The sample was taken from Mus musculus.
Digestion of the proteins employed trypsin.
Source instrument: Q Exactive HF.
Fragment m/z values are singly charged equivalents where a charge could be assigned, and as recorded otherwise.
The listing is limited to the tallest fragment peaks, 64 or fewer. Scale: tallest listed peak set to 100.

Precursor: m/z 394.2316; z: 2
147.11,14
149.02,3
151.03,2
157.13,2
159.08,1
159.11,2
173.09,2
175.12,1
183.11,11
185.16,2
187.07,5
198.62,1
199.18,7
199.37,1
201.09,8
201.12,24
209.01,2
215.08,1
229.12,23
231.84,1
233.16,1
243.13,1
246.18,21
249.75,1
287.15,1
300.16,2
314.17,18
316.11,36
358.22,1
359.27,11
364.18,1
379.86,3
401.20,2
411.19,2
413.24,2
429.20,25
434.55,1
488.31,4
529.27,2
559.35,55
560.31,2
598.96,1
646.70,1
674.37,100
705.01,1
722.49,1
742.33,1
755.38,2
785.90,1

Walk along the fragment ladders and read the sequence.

Precursor record: m/z 394.2316 | charge 2+ | neutral mass 786.449 Da.

From a start of water plus a proton (19.018), the y ions read from the C-terminal end:
y1 147.11: +128.09 = K
y2 246.18: +99.07 = V
y3 359.27: +113.09 = L/I
y4 488.31: +129.04 = E
y5 559.35: +71.04 = A
y6 674.37: +115.02 = D
MH+ exceeds the last y ion by 113.09, corresponding to L/I

b ions read from the N-terminal end; the starting point is a proton (1.007):
b2 229.12: +228.11 = a gap consistent with D + L/I, or E + V, or M + P
b3 300.16: +71.04 = A
b4 429.20: +129.04 = E
What is left from the last b ion to MH+ less water: 340.25 = a gap of unknown composition

Peptide matched to the spectrum: LDAELVK, computed mass 786.449 Da. The mass differences alone cannot distinguish L from I.

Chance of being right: 0.99
What each peak is: y1 147.11, y2 246.18, y3 359.27, y4 488.31, y5 559.35, y6 674.37, b2 229.12, b3 300.16, b4 429.20, b4-H2O 411.19, a2 201.12, a4 401.20, int DA-CO 159.08, int AE-CO 173.09, int DA 187.07, int AE 201.09, int EL 243.13, int AEL 314.17, int DAE 316.11, int AELV 413.24